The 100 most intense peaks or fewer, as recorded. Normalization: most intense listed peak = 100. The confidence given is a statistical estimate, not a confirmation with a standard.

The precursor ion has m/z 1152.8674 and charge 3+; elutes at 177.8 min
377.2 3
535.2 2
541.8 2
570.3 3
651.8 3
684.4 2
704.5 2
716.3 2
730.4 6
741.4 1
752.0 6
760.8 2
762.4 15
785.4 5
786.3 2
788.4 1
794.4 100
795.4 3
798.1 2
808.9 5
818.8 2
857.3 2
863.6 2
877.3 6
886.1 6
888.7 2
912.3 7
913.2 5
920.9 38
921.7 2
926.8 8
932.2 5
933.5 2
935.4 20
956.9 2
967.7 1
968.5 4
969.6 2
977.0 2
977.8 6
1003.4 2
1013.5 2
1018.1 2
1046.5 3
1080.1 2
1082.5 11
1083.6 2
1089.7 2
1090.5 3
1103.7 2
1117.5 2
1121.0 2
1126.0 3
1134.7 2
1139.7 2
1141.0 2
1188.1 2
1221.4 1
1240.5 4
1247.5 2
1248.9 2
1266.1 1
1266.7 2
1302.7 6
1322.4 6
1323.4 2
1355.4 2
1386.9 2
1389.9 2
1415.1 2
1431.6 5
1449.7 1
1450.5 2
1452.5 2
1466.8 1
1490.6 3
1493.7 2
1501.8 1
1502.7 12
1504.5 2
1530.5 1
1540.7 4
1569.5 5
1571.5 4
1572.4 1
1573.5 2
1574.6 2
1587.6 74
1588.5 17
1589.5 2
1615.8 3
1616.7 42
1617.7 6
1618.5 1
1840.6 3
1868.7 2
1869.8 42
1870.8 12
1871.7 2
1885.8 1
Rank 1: [TMT6plex]-FPPLGGGGGIGYEANPGVPPATMSGSM[Oxidation]MGSDM[Oxidation]R
Posterior probability: 0.35
Next best: [TMT6plex]-FPPLGGGGGIGYEANPGVPPATMSGSMM[Oxidation]GSDM[Oxidation]R (confidence 0.30); [TMT6plex]-FPPLGGGGGIGYEANPGVPPATMSGSM[Oxidation]M[Oxidation]GSDMR (confidence 0.30)
Positional isomers that this scan does not fully resolve.
Source protein: Splicing factor, proline- and glutamine-rich (SFPQ, P23246)
Protein positions: 631-663
Neutral mass: 3455.580 Da
Peak identities for the leading candidate: 1003.4 is y9, 1322.4 is y12, 1490.6 is y14, 1587.6 is y15, 794.4 is y15(2+), 1840.6 is y18, 920.9 is y18(2+), 977.8 is y19(2+), 1188.1 is y23(2+), 1540.7 is y32(2+), 377.2 is b1, 684.4 is b4, 1082.5 is b10, 1302.7 is b12, 1431.6 is b13, 1502.7 is b14, 1616.7 is b15, 886.1 is b17(2+), 1869.8 is b18, 935.4 is b18(2+), 1569.5 is y15-18, 926.8 is b18-18(2+) or b18-17(2+), 1083.6 is b10 iso1, 1323.4 is y12 iso1, 1588.5 is y15 iso1, 1617.7 is b15 iso1, 1870.8 is b18 iso1

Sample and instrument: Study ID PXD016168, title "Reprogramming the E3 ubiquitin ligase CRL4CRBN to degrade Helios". The specimen is from Homo sapiens. Conditions of this sample: run type: fraction series; strain: Jurkat; material: cells; health: T-cell acute lymphoblastic leukemia cell line; time: 4 hours; tmt channels: vehicle (DMSO) x3, ALV1 1 µM, ALV2 1 µM; fraction: 4. Cleavage enzyme: trypsin. Instrument used: Orbitrap Fusion Lumos. Fragmentation used: CID. Fragment masses are of low resolution, good to about 0.5 m/z.